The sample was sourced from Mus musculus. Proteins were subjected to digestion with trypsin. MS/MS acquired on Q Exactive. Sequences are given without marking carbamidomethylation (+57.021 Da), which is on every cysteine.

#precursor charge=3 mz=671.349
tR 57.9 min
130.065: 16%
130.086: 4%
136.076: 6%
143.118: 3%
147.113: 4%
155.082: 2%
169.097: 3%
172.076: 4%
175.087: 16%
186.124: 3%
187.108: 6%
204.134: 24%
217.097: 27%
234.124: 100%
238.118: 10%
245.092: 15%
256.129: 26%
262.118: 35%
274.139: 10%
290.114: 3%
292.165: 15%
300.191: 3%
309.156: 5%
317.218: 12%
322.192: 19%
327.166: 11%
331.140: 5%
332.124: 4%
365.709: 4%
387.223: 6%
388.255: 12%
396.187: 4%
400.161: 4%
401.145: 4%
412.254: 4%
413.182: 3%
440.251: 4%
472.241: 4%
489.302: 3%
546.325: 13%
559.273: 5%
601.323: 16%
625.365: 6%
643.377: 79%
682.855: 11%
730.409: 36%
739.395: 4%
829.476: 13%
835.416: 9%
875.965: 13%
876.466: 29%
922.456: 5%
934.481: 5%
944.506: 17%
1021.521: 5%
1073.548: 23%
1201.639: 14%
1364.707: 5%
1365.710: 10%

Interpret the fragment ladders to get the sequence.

The neutral mass of the precursor (m/z 671.349, 3+) is 2011.025 Da.

y series, C-terminal residue first, counted from water plus a proton (19.018):
y1 147.113: +128.095 = K
y2 204.134: +57.021 = G
y3 317.218: +113.084 = L/I
y4 388.255: +71.037 = A
y5 489.302: +101.047 = T
y6 546.325: +57.023 = G
y7 643.377: +97.052 = P
y8 730.409: +87.032 = S
y9 829.476: +99.067 = V
y10 944.506: +115.030 = D
y11 1073.548: +129.042 = E
y12 1201.639: +128.091 = K
y13 1364.707: +163.068 = Y
Intact peptide (MH+) less the final y ion: 647.33 = a stretch that the mass alone does not identify

Combined: (647.33 Da)YKEDVSPGTALGK. These steps give only the mass of each gap. L stands for leucine or isoleucine, which have the same mass.

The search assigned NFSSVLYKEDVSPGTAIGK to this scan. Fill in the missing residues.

Gap 647.33 -> NFSSVL (647.328)
Its calculated mass is 2011.026 Da, and the precursor gives 2011.025.

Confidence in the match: 99%
Fragment ions:
y(1)-NH3 130.086
Imm-Y 136.076
y(1) 147.113
internal-PG 155.082
y(2)-H2O 186.124
y(2)-NH3 187.108
y(2) 204.134
a(2) 234.124
internal-PGT-H2O 238.118
b(2)-NH3 245.092
internal-PGT 256.129
b(2) 262.118
internal-SSV 274.139
internal-YK 292.165
y(3)-NH3 300.191
y(3) 317.218
y(7)^2+ 322.192
internal-PGTA 327.166
b(3)-H2O 331.140
b(3)-NH3 332.124
y(8)^2+ 365.709
internal-SSVL 387.223
y(4) 388.255
internal-PGTAI 440.251
internal-KEDV 472.241
y(5) 489.302
y(6) 546.325
y(12)^2+ 601.323
y(7)-H2O 625.365
y(7) 643.377
y(13)^2+ 682.855
y(8) 730.409
y(14)^2+ 739.395
y(9) 829.476
y(17)^2+ 875.965
y(10) 944.506
y(11) 1073.548
y(12) 1201.639
y(13) 1364.707